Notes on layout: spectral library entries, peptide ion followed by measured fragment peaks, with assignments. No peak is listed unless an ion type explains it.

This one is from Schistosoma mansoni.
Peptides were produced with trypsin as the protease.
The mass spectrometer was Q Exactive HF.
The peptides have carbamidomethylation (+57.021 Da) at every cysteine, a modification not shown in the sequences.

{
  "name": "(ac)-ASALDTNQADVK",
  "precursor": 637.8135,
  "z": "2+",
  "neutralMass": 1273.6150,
  "mz": [114.055, 129.102, 131.081, 141.065, 147.113, 159.076, 183.076, 201.087, 229.118, 243.109, 244.128, 246.181, 254.113, 272.123, 300.154, 315.128, 361.207, 385.207, 429.172, 432.244, 459.183, 543.278, 560.303, 674.347, 775.393, 872.409, 873.396, 890.419, 1003.504, 1074.550],
  "intensity": [5, 17, 10, 5, 25, 10, 39, 28, 6, 4, 5, 26, 78, 59, 4, 3, 15, 5, 8, 17, 8, 6, 7, 17, 37, 18, 7, 100, 43, 4],
  "ann": ["b1", "y1-H2O", "int(SA-CO)", "int(SA-H2O)", "y1", "int(SA)", "b2-H2O", "b2", "int(LD)", "int(NQ)", "a3", "y2", "b3-H2O", "b3", "int(ALD)", "int(QAD)", "y3", "b4", "int(NQAD)", "y4", "int(DTNQ)", "y5-NH3", "y5", "y6", "y7", "y8-H2O", "y8-NH3", "y8", "y9", "y10"]
}
Probability: 99%

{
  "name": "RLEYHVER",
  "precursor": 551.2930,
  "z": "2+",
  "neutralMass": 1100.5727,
  "mz": [84.045, 86.097, 110.071, 112.087, 136.076, 157.108, 175.118, 304.161, 350.183, 399.235, 542.782, 562.297, 682.330, 699.359, 703.352, 899.476, 927.465, 945.482, 1101.574],
  "intensity": [5, 14, 9, 8, 15, 4, 71, 3, 6, 6, 12, 5, 7, 18, 11, 8, 12, 33, 100],
  "ann": ["imm E-H2O", "imm L/I", "imm H", "imm R-NH3", "imm Y", "y1-H2O", "y1", "y2", "b5++", "b3", "p-NH3++", "b4", "b5-NH3", "b5", "y5", "a7", "b7", "y7", "p"]
}
Probability: 99%